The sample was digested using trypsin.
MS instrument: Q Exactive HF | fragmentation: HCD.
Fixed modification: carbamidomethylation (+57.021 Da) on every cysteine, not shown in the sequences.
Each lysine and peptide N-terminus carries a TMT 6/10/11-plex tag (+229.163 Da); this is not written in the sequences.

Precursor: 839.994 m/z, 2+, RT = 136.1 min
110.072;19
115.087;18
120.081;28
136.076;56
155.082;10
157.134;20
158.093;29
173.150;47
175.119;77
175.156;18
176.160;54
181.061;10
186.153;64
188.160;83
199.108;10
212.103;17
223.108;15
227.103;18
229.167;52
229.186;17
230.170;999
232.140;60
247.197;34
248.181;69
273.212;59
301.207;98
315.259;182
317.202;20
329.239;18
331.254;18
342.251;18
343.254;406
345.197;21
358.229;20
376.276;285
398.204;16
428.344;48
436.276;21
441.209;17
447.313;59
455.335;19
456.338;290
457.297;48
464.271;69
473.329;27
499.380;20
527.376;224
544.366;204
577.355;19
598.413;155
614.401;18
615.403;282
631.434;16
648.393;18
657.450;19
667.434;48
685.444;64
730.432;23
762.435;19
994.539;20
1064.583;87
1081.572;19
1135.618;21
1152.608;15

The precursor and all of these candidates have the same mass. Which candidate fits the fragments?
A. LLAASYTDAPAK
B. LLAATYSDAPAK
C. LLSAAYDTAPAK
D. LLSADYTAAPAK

Option A. Looking at matched b and y ions, we get 15 for A, 13 for B, 11 for C and 9 for D.

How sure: near certain, 99%
What each peak is:
  376.28 y1
  447.31 y2
  544.37 y3
  615.40 y4
  730.43 y5
  994.54 y7
  1081.57 y8
  1152.61 y9
  343.25 b1
  456.34 b2
  527.38 b3
  598.41 b4
  685.44 b5
  1064.58 b8
  1135.62 b9
  667.43 b5-H2O
  315.26 a1
  428.34 a2
  499.38 a3
  657.45 a5
  136.08 immonium Y
  230.17 tag ion